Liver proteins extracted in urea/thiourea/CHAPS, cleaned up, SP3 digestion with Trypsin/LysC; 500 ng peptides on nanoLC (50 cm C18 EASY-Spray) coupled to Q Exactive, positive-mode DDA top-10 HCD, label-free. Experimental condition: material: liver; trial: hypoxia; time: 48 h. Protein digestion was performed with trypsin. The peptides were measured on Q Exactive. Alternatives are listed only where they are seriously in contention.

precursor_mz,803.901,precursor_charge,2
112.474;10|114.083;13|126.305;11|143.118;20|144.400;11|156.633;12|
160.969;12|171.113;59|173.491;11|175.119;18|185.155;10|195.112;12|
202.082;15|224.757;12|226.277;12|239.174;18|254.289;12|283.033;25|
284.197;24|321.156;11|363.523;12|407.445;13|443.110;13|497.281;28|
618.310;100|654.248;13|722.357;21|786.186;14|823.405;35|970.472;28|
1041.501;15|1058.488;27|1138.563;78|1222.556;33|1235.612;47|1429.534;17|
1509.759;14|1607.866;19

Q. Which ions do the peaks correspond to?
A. 143.118: a2, 171.113: b2, 175.119: y1, 195.112: internal-PP, 202.082: internal-SN, 618.310: y11++, 722.357: y6, 823.405: y7, 970.472: y8, 1041.501: y9, 1138.563: y10, 1235.612: y11

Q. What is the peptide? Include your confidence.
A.
#1 VASNPPAFTFGQTNR, probability 0.99

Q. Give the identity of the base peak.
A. It is y11++ at m/z 618.310: the last 11 residues (PPAFTFGQTNR), charge 2+.

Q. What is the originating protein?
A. Eukaryotic translation elongation factor 1 gamma (EEF1G, A0A671VRW6), residues 43 to 57.

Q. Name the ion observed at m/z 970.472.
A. The ion y8 gives the peak at m/z 970.472; it corresponds to the last 8 residues (FTFGQTNR), charge 1+.